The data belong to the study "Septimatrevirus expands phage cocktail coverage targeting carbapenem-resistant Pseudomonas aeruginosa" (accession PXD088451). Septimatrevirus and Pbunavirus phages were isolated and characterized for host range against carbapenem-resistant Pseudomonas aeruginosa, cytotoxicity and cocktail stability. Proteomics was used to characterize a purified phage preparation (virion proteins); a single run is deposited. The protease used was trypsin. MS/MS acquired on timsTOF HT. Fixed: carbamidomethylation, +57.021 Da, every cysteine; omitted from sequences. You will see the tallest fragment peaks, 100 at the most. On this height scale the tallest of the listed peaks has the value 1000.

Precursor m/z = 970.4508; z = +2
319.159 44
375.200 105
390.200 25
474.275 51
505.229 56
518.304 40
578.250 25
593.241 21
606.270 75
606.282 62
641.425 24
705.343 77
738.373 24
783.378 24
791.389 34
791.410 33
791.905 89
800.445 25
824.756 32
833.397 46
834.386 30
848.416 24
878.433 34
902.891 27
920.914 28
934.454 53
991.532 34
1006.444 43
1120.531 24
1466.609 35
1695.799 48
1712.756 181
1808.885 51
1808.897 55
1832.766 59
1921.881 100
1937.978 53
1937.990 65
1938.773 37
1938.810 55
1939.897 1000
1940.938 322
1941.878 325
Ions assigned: 319.159 = y3 +N[+0.9840]GK, 390.200 = y4 +A, 505.229 = y5 +D, 606.270 = y6 +T, 705.343 = y7 +V, 833.397 = y8 +Q, 934.454 = y9 +T, 1120.531 = y10 +W, 1466.609 = y13 +ADC, 1712.756 = y15 +FV, 920.914 = y16^2 +Q, 375.200 = b3 +VQF, 474.275 = b4 +V, 1006.444 = b8, 1939.897 = precursor
Candidates:
1) VQFVADCWTQVTDAN[+0.9840]GK	95%
Explained intensity: 51%